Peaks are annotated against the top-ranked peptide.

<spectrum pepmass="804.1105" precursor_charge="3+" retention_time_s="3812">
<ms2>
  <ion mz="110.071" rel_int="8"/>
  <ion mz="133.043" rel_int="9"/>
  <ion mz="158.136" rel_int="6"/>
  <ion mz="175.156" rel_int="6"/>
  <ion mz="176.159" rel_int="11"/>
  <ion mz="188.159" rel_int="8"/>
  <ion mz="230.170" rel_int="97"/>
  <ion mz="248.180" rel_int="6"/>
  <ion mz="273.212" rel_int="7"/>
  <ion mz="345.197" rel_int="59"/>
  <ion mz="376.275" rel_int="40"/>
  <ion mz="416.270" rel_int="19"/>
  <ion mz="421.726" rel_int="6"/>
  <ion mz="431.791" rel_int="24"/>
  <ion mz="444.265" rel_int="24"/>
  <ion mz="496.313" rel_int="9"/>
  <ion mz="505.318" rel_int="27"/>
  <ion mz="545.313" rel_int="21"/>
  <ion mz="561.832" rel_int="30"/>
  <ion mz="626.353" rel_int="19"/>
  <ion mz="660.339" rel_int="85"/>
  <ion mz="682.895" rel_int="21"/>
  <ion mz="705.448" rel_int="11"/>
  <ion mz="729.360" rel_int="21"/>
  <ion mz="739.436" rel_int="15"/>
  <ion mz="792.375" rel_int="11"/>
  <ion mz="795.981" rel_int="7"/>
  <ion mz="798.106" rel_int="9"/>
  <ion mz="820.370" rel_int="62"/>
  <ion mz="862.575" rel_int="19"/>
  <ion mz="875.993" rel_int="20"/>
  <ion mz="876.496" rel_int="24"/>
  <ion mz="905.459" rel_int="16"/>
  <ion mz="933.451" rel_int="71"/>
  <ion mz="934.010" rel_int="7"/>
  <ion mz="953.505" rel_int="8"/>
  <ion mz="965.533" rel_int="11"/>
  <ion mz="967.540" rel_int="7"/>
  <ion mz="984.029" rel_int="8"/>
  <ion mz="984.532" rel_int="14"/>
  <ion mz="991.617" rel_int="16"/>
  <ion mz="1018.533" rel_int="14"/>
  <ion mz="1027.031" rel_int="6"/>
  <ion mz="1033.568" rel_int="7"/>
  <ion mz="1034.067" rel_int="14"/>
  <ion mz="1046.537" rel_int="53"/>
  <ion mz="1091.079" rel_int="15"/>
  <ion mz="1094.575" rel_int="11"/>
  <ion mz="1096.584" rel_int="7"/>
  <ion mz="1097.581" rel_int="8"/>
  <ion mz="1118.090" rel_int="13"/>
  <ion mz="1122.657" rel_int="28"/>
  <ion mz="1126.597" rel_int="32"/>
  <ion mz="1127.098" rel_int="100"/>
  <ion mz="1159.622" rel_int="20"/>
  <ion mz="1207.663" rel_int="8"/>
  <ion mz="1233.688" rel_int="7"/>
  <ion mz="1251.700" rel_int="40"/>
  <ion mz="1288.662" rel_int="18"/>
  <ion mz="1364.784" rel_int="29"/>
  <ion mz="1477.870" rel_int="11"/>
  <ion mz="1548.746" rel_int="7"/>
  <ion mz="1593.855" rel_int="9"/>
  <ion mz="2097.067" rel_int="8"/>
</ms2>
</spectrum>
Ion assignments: 133.043: immonium C(cam) | 230.170: intact tag | 345.197: b(1) | 376.275: y(1) | 416.270: a(2) | 431.791: y(3)^2 | 444.265: b(2) | 496.313: y(4)^2 | 505.318: y(2) | 545.313: b(3) | 561.832: y(5)^2 | 626.353: y(6)^2 | 660.339: b(4) | 682.895: y(7)^2 | 739.436: y(8)^2 | 792.375: a(5) | 795.981: y(9)^2 | 798.106: precursor-H2O^3 | 820.370: b(5) | 862.575: y(3) | 875.993: y(10)^2 | 876.496: y(10)^2 iso1 | 905.459: a(6) | 933.451: b(6) | 953.505: b(12)^2 | 984.029: y(12)^2 | 984.532: y(12)^2 iso1 | 991.617: y(4) | 1033.568: y(13)^2 | 1034.067: y(13)^2 iso1 | 1046.537: b(7) | 1122.657: y(5) | 1159.622: b(8) | 1233.688: y(6)-H2O | 1251.700: y(6) | 1288.662: b(9) | 1364.784: y(7) | 1477.870: y(8) | 1548.746: b(11)
Best hit: (tmt)-DVTDC(cam)LLIEMEK(tmt)EK(tmt) [99%]
Molecular formula: C96[13C]12H183N20[15N]3O33S2
Theoretical neutral mass: 2409.3104 Da
Intensity explained: 75%
Source protein: Cytochrome P450 2E1 (Cyp2e1, Q05421)

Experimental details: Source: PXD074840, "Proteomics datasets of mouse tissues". Species sampled: Mus musculus. Sample conditions: strain: C57BL/6N; sex: male and female mixed in TMT set. Peptides were produced with trypsin as the protease. Spectra were acquired by HCD fragmentation; the instrument was Orbitrap Exploris 240.